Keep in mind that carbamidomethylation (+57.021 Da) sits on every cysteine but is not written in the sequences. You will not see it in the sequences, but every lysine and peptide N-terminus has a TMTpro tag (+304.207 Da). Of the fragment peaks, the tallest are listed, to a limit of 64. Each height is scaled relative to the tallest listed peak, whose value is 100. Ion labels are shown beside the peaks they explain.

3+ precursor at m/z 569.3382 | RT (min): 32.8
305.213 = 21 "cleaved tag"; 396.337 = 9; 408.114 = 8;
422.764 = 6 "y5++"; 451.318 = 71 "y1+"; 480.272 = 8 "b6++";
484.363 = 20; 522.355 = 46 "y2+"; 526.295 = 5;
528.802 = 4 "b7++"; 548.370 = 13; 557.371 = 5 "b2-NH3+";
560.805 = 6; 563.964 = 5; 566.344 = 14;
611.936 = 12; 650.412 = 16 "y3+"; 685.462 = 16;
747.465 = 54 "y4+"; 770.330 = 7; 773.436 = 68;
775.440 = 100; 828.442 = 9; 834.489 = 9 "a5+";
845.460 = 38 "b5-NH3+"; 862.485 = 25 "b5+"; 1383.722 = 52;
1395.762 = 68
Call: RIACGPPQAK
ID confidence: secure
Next best: none found
Mods: only the fixed ones
Formula: C62[13C]14H130N18[15N]4O19S
Monoisotopic mass: 1704.9954 Da
Intensity explained: 42%
Cleavages seen: 5 of 9

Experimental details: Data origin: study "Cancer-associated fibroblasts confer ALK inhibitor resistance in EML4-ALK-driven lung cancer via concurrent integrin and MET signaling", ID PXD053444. This one is from Homo sapiens. Sample details: run type: fraction series; extract: whole proteome (no phospho-enrichment); tmt channels: vehicle (DMSO) or ALK inhibitor (AL1), monoculture or coculture with fibroblasts, 4 replicates each; fraction: 19. Digestion: trypsin. Acquired on Q Exactive.